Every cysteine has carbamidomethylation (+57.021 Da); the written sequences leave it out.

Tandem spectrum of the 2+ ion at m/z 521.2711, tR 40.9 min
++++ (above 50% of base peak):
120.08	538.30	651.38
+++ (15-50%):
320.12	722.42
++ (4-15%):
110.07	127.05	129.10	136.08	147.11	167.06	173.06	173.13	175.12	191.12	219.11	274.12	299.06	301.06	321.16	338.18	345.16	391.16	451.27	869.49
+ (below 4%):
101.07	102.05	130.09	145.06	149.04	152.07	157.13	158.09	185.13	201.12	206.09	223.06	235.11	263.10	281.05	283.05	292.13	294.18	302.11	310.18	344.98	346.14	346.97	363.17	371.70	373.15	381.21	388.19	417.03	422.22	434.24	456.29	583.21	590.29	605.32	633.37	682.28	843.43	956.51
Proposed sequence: GDFAISLYR
Probability correct: 0.99
PTMs: none
Formula: C48H72N12O14
Explained intensity: 79%
Backbone bonds with an ion: 7 of 8
Precursor neutral mass: 1040.528 Da
What each peak is: 120.08 imm(F), 136.08 imm(Y), 145.06 a2, 157.13 int AI-CO, 158.09 y1-NH3, 173.06 b2, 173.13 int IS-CO, 175.12 y1, 185.13 int AI, 191.12 int FA-CO, 201.12 int IS, 219.11 int FA, 235.11 int DF-CO, 263.10 int DF, 292.13 a3, 302.11 b3-H2O, 320.12 b3, 321.16 y2-NH3, 338.18 y2, 363.17 a4, 373.15 b4-H2O, 391.16 b4, 434.24 y3-NH3, 451.27 y3, 538.30 y4, 633.37 y5-H2O, 651.38 y5, 722.42 y6, 869.49 y7

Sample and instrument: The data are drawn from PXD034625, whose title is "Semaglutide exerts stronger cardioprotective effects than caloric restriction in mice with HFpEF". The sample is from Mus musculus. Proteins from plasma digested with trypsin, peptides fractionated offline (Dionex Ultimate 3000), separated by Easy-nLC 1200 and measured on Orbitrap Exploris 480 or Q Exactive HF; DDA library runs, DIA for samples. Recorded for this sample: material: blood plasma. Digestion: trypsin. These are HCD spectra.